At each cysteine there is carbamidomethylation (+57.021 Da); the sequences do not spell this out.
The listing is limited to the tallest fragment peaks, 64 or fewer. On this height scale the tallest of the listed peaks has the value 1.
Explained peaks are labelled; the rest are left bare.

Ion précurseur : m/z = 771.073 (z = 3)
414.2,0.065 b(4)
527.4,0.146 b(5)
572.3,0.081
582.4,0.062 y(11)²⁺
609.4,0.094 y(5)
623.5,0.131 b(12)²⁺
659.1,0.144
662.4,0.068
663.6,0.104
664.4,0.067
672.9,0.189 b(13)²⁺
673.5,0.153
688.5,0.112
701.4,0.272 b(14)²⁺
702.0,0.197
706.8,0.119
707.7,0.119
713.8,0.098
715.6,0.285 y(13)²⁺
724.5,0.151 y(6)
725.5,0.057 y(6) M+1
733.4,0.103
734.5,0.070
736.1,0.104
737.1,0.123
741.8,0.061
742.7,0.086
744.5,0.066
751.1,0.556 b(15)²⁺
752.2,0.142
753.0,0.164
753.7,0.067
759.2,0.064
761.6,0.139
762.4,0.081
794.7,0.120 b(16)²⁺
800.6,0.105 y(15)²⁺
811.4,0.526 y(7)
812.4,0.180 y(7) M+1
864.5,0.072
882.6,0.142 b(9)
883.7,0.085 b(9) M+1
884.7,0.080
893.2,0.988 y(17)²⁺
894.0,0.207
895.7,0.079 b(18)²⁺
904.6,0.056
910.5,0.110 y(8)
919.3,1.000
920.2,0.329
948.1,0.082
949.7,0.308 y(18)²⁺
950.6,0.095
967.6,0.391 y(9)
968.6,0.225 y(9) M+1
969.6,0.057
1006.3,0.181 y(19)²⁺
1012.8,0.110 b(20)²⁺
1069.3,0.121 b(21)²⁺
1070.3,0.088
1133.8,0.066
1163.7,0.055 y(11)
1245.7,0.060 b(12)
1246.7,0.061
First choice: ATQLLGQAVHEPVGVSDSYALR
Reliability: 99%
PTMs: none | Share of listed intensity explained: 55% | Bond coverage: 15 of 21 | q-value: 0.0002 | Taxon: Chlamydomonas reinhardtii | Order taken from the database: A1-Q3, G6-Q7, A8-V9, H10-E11, Y19-A20

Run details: This one is from Chlamydomonas reinhardtii. The enzyme used for digestion was trypsin. Fragments were measured at unit resolution, so match them within 0.5 m/z.